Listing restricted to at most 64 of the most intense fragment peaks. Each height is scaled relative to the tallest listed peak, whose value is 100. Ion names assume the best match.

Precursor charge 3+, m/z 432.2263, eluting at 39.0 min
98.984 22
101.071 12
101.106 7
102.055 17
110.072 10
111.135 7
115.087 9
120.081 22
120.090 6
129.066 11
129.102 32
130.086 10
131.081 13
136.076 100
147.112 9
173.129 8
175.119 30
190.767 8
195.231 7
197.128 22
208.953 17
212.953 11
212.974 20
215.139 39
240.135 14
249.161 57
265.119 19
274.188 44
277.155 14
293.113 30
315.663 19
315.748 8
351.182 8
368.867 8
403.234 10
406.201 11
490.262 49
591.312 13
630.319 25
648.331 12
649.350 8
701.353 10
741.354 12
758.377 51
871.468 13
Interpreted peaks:
y1	175.12
y2	274.19
y3	403.23
y4	490.26
y5	591.31
y6	648.33
b2	277.16
b3	406.20
y6-H2O	630.32
y6-H2O^2	315.66
y7-H2O	701.35
y7-H2O^2	351.18
y8-H2O	758.38
y9-H2O	871.47
a2	249.16
int. GA-CO	101.07
int. GA	129.07
int. YE-CO	265.12
int. YE	293.11
imm E	102.06
imm Y	136.08
Top hit: LYEIGAGTSEVR
P(correct): 0.99
Modified residues: none | Calculated mass: 1293.6565 Da | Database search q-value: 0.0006 | From protein: Isovaleryl-CoA dehydrogenase, mitochondrial (IVD, Q3SZI8) | Position in protein: 402-413 | Species: Bos taurus | Measured neutral mass: 1293.657 Da

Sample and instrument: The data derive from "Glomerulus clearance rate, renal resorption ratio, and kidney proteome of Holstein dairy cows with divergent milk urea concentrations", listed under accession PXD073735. This one is from Bos taurus. Sample conditions: strain: German Holstein; material: kidney cortex and medulla; medium: total mixed ration, 15% crude protein. Peptides were produced with trypsin as the protease. Mass spectrometer: Q Exactive HF.